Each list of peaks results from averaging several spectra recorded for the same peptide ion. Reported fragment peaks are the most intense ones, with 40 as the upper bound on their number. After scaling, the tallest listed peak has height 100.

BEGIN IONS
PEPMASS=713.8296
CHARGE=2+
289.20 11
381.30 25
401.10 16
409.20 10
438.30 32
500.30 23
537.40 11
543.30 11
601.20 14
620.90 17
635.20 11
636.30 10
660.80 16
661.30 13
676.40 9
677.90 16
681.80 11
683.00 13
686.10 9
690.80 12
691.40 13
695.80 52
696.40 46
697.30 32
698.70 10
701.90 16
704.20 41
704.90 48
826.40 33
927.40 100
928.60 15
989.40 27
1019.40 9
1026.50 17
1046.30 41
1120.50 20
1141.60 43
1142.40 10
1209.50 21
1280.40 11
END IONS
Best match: DAVDVTEC[+57.0215]VGYAK (almost certain)
Share of listed intensity explained: 60%
Cleavages seen: 11 of 12
Organism: Schizosaccharomyces pombe
Order not shown by the fragments: D1-A2
Explained peaks:
| m/z | ion |
|---|---|
| 381.30 | y3 |
| 401.10 | b4 |
| 438.30 | y4 |
| 500.30 | b5 |
| 537.40 | y5 |
| 601.20 | b6 |
| 620.90 | y11++ |
| 697.30 | y6 |
| 704.90 | precursor-H2O++ |
| 826.40 | y7 |
| 927.40 | y8 |
| 928.60 | y8 isotope |
| 989.40 | b9 |
| 1026.50 | y9 |
| 1046.30 | b10 |
| 1141.60 | y10 |
| 1142.40 | y10 isotope |
| 1209.50 | b11 |
| 1280.40 | b12 |

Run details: The sample under study is from Schizosaccharomyces pombe. Fragmentation | CID. Fragment m/z values are accurate only to about 0.5.